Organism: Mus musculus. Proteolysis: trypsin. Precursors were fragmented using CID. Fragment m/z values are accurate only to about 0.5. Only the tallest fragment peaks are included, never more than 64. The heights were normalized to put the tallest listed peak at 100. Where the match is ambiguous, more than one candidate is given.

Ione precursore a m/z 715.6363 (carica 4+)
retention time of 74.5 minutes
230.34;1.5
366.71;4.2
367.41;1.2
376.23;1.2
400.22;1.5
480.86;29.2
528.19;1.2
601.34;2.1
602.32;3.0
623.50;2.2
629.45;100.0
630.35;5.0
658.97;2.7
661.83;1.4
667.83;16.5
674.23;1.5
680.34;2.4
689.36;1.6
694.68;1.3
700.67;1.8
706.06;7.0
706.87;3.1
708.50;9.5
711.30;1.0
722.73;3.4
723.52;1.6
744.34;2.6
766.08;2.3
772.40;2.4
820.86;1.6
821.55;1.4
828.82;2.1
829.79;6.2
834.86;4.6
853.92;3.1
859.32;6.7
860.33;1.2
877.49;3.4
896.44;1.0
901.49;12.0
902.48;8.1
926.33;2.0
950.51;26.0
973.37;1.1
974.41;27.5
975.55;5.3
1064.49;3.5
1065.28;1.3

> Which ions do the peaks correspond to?
y4++ = 366.71, y6++ = 480.86, y9++ = 658.97, y10++ = 708.50, y11++ = 766.08, y12++ = 829.79, y14+++ = 629.45, y15+++ = 667.83, y16+++ = 706.06, y20+++ = 853.92, b5 = 744.34, b6 = 859.32, b7 = 974.41, b11++ = 722.73, b15++ = 950.51, b17++ = 1064.49, b6 isotope = 860.33, b7 isotope = 975.55

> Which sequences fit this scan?
  [TMT6plex]-AVQSEDDARQDVIQDVEISRK[TMT6plex] (99%)

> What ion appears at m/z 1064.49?
m/z 1064.49 is due to b17++, that is, the first 17 residues (AVQSEDDARQDVIQDVE), charge 2+.

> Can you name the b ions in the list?
b5, b6, b7, b11, b15 and b17.

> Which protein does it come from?
MAP kinase-activating death domain protein (Madd, Q80U28), residues 985 to 1005.